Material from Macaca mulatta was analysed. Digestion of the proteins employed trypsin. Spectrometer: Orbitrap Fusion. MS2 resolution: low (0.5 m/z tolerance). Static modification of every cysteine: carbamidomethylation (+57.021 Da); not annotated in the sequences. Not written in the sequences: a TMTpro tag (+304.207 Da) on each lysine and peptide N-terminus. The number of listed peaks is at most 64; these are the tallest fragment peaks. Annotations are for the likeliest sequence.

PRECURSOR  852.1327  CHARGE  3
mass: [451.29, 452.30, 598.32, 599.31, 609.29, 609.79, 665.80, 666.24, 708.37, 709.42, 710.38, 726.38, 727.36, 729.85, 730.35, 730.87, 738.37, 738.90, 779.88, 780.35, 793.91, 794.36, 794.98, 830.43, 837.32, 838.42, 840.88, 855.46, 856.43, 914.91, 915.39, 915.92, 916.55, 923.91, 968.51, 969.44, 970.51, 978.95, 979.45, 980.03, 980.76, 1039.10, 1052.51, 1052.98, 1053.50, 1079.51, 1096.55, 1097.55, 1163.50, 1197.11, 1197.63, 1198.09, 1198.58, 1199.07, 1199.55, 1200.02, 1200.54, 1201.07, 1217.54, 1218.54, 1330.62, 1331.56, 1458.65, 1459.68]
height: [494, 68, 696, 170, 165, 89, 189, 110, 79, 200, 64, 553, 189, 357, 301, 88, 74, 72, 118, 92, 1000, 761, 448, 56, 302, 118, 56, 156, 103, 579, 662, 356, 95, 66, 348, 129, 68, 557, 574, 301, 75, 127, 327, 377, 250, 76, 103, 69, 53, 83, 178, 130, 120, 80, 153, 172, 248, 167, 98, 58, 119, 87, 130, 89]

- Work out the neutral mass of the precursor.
  2553.376 Da, from (m/z − 1.00728) × 3.

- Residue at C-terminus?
  That is lysine (K).

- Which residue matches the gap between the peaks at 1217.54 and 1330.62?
  The gap equals 113.08 and corresponds to leucine or isoleucine (L/I), which has a residue mass of 113.08.

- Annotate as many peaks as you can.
  451.29 [y1]; 452.30 [y1 isotope]; 598.32 [y2]; 599.31 [y2 isotope]; 609.29 [b7^2]; 665.80 [b8^2]; 708.37 [y3-H2O]; 709.42 [y3-NH3]; 710.38 [y3-NH3 isotope]; 726.38 [y3]; 727.36 [y3 isotope]; 729.85 [b9^2]; 793.91 [b10^2]; 855.46 [y4]; 856.43 [y4 isotope]; 915.39 [b12^2]; 968.51 [y5]; 969.44 [y5 isotope]; 979.45 [b13^2]; 1052.98 [b14^2]; 1079.51 [y6-NH3]; 1096.55 [y6]; 1097.55 [y6 isotope]; 1199.55 [b7-H2O]; 1217.54 [b7]; 1218.54 [b7 isotope]; 1330.62 [b8]; 1331.56 [b8 isotope]; 1458.65 [b9]; 1459.68 [b9 isotope]

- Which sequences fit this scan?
  RFSTEYELQQLEQFK
Certainty: almost certain, 99%

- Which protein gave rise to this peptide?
  Aminopeptidase (ANPEP, F6VKN1), residues 907 to 921.